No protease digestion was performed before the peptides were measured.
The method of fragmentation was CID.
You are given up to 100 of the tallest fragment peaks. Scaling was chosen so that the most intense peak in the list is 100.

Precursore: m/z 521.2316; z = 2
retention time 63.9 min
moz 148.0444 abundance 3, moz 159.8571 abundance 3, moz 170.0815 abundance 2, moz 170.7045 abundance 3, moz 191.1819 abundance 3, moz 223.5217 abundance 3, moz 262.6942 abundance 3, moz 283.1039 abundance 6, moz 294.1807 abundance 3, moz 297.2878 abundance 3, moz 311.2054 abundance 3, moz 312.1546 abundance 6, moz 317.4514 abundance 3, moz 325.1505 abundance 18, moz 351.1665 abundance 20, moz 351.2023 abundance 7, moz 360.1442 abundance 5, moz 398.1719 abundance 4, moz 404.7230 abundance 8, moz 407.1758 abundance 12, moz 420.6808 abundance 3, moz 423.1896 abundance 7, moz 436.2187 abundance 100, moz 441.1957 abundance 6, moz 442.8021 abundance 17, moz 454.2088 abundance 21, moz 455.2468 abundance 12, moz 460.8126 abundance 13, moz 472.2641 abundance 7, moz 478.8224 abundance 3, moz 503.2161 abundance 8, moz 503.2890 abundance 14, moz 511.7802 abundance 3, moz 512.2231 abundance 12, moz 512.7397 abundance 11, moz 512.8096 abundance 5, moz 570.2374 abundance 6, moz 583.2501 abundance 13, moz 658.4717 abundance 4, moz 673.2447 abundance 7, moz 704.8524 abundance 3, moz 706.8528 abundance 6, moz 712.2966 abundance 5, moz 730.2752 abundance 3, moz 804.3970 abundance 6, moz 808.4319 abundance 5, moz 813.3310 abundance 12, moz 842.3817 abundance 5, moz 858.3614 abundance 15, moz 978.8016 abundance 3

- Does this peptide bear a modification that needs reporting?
  No.

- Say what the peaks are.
  * 294.18 = y2
* 351.20 = y3
* 454.21 = y4
* 583.25 = y5
* 712.30 = y6
* 407.18 = y7^2
* 398.17 = y7-18^2
* 312.15 = b3-18
* 441.20 = b4-18
* 570.24 = b5-18
* 673.24 = b6-18
* 730.28 = b7-18
* 858.36 = b8-18
* 512.22 = p-18^2

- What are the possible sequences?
  EVTEECGKF
How sure: near certain, 99%
Other contenders: none close

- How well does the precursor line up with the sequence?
  The calculated m/z equals 521.2315; accordingly, the error equals +0.2 ppm.

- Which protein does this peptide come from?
  Poly(U)-binding-splicing factor PUF60 (PUF60, Q9UHX1), residues 482 to 490.

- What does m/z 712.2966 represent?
  Ion y6 is the peak at m/z 712.2966: the last 6 residues (EECGKF), charge 1+.

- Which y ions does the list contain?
  y2, y3, y4, y5, y6 and y7.